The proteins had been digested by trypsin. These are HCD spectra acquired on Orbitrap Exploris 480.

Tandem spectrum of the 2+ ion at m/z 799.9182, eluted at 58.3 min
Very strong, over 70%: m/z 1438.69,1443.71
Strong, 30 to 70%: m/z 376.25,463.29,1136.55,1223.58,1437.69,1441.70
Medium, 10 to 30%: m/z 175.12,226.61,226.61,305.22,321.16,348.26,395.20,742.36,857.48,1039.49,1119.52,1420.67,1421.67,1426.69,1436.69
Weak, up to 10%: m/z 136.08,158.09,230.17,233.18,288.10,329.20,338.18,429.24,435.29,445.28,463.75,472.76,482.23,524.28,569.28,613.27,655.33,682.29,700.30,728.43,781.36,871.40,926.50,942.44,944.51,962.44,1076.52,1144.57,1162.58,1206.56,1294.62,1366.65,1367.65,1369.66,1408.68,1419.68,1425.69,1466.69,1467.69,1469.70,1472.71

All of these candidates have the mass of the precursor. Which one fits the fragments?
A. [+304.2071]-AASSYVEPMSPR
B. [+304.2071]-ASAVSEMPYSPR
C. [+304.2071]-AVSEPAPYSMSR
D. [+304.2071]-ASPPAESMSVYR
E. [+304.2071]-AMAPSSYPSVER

Option: D; peptide: [+304.2071]-ASPPAESMSVYR.

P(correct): 0.99
Labelled peaks:
y10	1136.55
b1	376.25
b2	463.29
y11	1223.58
y6	742.36
y1	175.12
y9	1039.49
a1	348.26
y10-NH3	1119.52
internal PPAE	395.20
y2-NH3	321.16
b6	857.48
whole tag	305.22
a2	435.29
b5	728.43
Imm-Y	136.08
internal PPAES	482.23
b7	944.51
y1-NH3	158.09
y2	338.18
y7	871.40
b7-H2O	926.50
y4	524.28
b2-H2O	445.28
y5	655.33
internal PPAESM	613.27
y8	942.44
b9-H2O	1144.57
y11-NH3	1206.56
b9	1162.58